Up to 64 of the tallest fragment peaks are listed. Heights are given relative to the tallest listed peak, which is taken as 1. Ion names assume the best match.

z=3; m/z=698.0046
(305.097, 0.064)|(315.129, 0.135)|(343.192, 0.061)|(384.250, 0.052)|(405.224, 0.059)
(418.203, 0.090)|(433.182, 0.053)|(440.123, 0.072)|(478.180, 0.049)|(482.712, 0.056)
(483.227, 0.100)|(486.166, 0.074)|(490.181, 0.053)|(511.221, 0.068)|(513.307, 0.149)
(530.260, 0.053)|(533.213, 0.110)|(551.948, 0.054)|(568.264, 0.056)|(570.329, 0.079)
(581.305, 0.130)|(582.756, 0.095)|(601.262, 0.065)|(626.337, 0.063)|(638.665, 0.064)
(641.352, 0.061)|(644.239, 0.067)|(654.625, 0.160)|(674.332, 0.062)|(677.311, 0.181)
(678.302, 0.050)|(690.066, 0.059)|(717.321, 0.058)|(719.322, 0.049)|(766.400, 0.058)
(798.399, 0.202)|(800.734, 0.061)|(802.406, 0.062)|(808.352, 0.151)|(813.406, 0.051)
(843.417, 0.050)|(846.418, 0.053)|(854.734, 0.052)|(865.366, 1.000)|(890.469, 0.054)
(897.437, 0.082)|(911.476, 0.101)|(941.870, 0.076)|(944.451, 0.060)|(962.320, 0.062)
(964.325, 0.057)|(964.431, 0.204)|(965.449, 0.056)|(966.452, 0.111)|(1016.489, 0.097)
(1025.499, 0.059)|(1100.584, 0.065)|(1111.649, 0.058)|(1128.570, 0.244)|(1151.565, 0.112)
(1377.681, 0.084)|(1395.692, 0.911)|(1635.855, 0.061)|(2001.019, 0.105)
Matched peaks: y3 +NER 418.20, y5 +C[Carbamidomethyl]V 677.31, y6 +M 808.35, y7 +G 865.37, y7^2 433.18, y8 +V 964.43, y8^2 482.71, y16^2 897.44, b5 513.31, b6 +G 570.33, b9 +MDQ 944.45, b11 +AL 1128.57, y9-H2O^2 530.26, a11 1100.58, int. DQA 315.13
First choice: GQLITGMDQALVGMC[Carbamidomethyl]VNER
How sure: 99%
Not ruled out: -
Monoisotopic mass: 2090.9911 Da
Error: +0.4 ppm
Cleavages seen: 9 of 18
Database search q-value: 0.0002
Protein: Peptidyl-prolyl cis-trans isomerase FKBP9 (FKBP9, O95302)
Protein's organism: Homo sapiens
Precursor neutral mass: 2090.992 Da
Residues whose order the peaks leave open: G1-L3, I4-T5, M7-Q9, A10-L11, C15-V16, N17-R19

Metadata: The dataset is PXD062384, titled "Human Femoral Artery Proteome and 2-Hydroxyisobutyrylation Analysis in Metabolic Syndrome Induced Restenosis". The material is from Homo sapiens. The sample was digested using trypsin. Note that the instrument was timsTOF Pro. Processing: isotope clusters collapsed and converted to charge 1; other peaks left as measured.